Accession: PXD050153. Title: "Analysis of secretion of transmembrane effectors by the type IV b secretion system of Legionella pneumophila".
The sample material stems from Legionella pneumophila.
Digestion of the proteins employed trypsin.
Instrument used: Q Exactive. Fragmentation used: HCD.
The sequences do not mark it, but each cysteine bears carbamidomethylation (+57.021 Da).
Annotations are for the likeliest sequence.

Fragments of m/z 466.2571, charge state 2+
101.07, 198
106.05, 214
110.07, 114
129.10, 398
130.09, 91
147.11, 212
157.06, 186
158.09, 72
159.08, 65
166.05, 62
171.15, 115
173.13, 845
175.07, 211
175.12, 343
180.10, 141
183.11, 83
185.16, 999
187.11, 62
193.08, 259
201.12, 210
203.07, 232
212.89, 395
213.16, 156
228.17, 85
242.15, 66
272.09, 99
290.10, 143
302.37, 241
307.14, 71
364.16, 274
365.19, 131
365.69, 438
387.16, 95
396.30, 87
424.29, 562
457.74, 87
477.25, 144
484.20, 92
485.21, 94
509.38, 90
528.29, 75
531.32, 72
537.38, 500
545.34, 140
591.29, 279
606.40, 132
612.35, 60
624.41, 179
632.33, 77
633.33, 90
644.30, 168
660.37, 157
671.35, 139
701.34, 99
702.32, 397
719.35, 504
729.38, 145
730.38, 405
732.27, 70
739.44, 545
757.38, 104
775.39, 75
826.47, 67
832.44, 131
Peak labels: 147.11 [y(1) +K] | 307.14 [y(2) +C] | 364.16 [y(3) +G] | 477.25 [y(4) +I] | 591.29 [y(5) +N] | 719.35 [y(6) +Q] | 832.44 [y(7) +I] | 213.16 [b(2) +VI] | 129.10 [y(1)-H2O] | 130.09 [y(1)-NH3] | 702.32 [y(6)-NH3] | 185.16 [a(2)] | 457.74 [precursor-NH3++] | 101.07 [imm Q]
Candidates:
1. VIQNIGCK - 99%
Modified residues: only the fixed ones | Theoretical neutral mass: 930.4957 Da | Bonds covered: 7 of 7 | Protein: Uncharacterized protein (C3928_10510, A0A133WXA4) | Species: Legionella pneumophila | Neutral mass: 930.500 Da | Peptide ends: one end was not made by the enzyme